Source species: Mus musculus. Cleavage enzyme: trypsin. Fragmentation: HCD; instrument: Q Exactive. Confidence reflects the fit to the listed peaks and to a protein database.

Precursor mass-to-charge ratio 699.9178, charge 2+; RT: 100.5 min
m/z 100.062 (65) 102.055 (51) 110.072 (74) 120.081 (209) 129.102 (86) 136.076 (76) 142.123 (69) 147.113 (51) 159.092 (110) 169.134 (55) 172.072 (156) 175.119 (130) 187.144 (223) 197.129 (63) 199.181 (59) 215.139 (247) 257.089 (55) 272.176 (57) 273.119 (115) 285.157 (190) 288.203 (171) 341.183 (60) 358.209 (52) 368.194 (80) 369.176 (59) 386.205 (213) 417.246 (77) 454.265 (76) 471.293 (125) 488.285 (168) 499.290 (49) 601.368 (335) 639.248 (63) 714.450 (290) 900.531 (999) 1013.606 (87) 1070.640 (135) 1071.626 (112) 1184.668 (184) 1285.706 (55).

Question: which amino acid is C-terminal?
The residue is arginine (R).

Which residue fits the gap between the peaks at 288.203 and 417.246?
gap=129.043; residue=glutamate (E); residue mass=129.043

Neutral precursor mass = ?
Evaluating 2 × (m/z − 1.00728) gives 1397.821 Da.

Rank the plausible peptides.
LTNGIWILAELR [near certain, 99%]

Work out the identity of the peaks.
y1 = 175.12, y2 = 288.20, y3 = 417.25, y4 = 488.29, y5 = 601.37, y6 = 714.45, y7 = 900.53, y8 = 1013.61, y9 = 1070.64, y10 = 1184.67, b2 = 215.14, b4 = 386.21, b5 = 499.29, b2-H2O = 197.13, b4-H2O = 368.19, b4-NH3 = 369.18, a2 = 187.14, a4 = 358.21, a5 = 471.29, internal-NG = 172.07, internal-TNG = 273.12, internal-NGI = 285.16, Imm-E = 102.06, Imm-W = 159.09

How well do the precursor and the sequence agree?
Calc. m/z 699.9088, error +12.8 ppm.

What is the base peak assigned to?
m/z: 900.531 | Ion: y7 | Description: the last 7 residues (WILAELR), charge 1+